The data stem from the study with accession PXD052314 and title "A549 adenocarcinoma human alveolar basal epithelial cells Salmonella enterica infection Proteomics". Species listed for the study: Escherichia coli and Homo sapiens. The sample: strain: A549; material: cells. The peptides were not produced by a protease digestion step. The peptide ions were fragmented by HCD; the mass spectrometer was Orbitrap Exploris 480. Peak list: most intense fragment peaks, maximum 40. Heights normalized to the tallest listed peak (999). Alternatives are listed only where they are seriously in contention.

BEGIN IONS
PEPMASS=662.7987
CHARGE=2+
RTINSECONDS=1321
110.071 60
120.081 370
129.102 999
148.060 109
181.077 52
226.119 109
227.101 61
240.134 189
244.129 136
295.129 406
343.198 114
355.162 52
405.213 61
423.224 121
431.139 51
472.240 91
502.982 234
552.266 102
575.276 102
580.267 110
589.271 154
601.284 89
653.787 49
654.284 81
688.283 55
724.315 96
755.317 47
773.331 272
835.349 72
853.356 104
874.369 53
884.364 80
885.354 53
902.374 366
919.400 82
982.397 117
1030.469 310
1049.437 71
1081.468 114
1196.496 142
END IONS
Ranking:
- KDVEEGDEKFE: 0.99
Theoretical neutral mass: 1323.5830 Da
Precursor error: -0.1 ppm
Explained intensity: 67%
Bond coverage: 9 of 10
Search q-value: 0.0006
Organism: Homo sapiens
Measured neutral mass: 1323.583 Da
Fragment annotation:
Imm-F: 120.081
y1: 148.060
b2-18: 226.119
b2-17: 227.101
b2: 244.129
y2: 295.129
b3: 343.198
y3-18: 405.213
y3: 423.224
int EEGD: 431.139
b4: 472.240
y4: 552.266
b10-18^2: 580.267
b10^2: 589.271
b5: 601.284
precursor-18^2: 653.787
precursor-17^2: 654.284
y6: 724.315
b7-18: 755.317
b7: 773.331
y7-18: 835.349
y7: 853.356
b8-18: 884.364
b8-17: 885.354
b8: 902.374
y8: 982.397
b9: 1030.469
y9: 1081.468
y10: 1196.496